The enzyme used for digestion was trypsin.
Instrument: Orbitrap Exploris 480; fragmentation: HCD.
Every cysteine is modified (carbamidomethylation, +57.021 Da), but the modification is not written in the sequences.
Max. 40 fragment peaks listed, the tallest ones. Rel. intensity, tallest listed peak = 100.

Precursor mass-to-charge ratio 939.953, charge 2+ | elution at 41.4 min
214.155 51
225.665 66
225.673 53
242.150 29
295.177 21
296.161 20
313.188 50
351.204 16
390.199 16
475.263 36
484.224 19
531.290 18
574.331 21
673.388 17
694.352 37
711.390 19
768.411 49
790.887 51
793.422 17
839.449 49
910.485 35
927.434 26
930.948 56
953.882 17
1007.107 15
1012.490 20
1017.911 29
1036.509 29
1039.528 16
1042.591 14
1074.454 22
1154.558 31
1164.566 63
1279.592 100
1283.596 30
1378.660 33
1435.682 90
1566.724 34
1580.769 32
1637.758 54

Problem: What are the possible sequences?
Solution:
1) QIAMGVDGANEVYNEIR [almost certain, 99%]

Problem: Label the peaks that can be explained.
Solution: 1279.592 -> y11+ | 1435.682 -> y13+ | 1164.566 -> y10+ | 930.948 -> prec-H2O++ | 1637.758 -> y15+ | 214.155 -> a2+ | 313.188 -> b3+ | 694.352 -> y5+ | 1566.724 -> y14+ | 1378.660 -> y12+ | 1036.509 -> y8+ | 242.150 -> b2+ | 295.177 -> b3-H2O+ | 296.161 -> b3-NH3+ | 484.224 -> b5-NH3+ | 531.290 -> y4+ | 793.422 -> y6+

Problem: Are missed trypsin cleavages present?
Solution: No.

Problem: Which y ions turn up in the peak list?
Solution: y4, y5, y6, y8, y10, y11, y12, y13, y14 and y15.

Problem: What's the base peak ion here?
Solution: You are looking at y11+ at m/z 1279.592, which corresponds to the last 11 residues (DGANEVYNEIR), charge 1+.